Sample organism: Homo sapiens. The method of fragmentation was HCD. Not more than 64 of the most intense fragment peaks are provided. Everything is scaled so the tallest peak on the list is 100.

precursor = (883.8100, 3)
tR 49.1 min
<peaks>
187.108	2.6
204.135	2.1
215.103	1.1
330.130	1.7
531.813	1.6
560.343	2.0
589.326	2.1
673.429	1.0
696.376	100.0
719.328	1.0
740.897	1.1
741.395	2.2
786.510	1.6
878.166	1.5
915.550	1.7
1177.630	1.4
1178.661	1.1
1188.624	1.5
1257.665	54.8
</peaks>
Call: AVLTVADM[+15.9949]ERRDVDFELIKVEGK - 0.90
PTMs: oxidation on M8
Chemical formula: C115H193N31O38S
Calculated monoisotopic mass: 2648.3844 Da
Intensity explained: 65%
Observed mass: 2648.408 Da
Stretches of unproven order: A1-R11, D12-V13, K19-E21, G22-K23
Annotation: 187.108 y2-NH3+, 204.135 y2+, 215.103 int(DV), 330.130 int(DVD), 531.813 y9++, 560.343 y5+, 589.326 y10++, 673.429 y6+, 696.376 y12++, 786.510 y7+, 915.550 y8+, 1177.630 y10+